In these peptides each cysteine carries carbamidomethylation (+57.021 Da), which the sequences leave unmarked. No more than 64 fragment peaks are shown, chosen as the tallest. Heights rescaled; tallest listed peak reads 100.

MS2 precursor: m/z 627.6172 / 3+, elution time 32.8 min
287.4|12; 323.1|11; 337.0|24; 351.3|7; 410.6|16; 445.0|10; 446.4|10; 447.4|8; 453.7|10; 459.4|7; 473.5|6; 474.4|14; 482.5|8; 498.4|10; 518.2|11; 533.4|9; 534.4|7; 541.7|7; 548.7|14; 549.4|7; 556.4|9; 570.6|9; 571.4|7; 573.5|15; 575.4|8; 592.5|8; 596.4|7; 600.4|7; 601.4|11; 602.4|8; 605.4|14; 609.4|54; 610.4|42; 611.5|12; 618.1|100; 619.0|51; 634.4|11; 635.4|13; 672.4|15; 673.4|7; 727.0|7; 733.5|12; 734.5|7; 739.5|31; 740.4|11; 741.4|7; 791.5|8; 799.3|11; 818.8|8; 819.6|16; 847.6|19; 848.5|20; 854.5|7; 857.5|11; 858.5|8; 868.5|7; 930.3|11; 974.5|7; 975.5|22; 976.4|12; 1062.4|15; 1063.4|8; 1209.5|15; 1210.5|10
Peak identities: b5^2 287.4, b6^2 or b3 337.0, b7^2 410.6, b8-H2O^2 445.0, b8^2 453.7, b9-H2O^2 473.5, b4 474.4, b9^2 482.5, b10^2 518.2, b5-NH3 556.4, b5 573.5, b11^2 575.4, y10-H2O^2 596.4, y4-NH3 600.4, y10^2 605.4, b6 672.4, b6 13C 673.4, b7 819.6, y6 847.6, y8 975.5, y8 13C 976.4, y9 1062.4, y9 13C 1063.4, y10 1209.5, y10 13C 1210.5
Likeliest peptide: HQAHVVFSGADDCYFK (99%)
Mods: only the fixed ones
Formula: C84H117N23O25S
Calculated monoisotopic mass: 1879.8312 Da
Intensity explained: 34%
Cleavages seen: 8 of 15
Measured neutral mass: 1879.830 Da
Order not fixed by the main ion series: H1-H4, D12-K16

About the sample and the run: The sample was sourced from Chlamydomonas reinhardtii. Recorded for this sample: run type: fraction series; material: whole cells; fraction: 50. Protease: trypsin. Fragmented by CID. The fragment scans are low resolution (about ±0.5 m/z).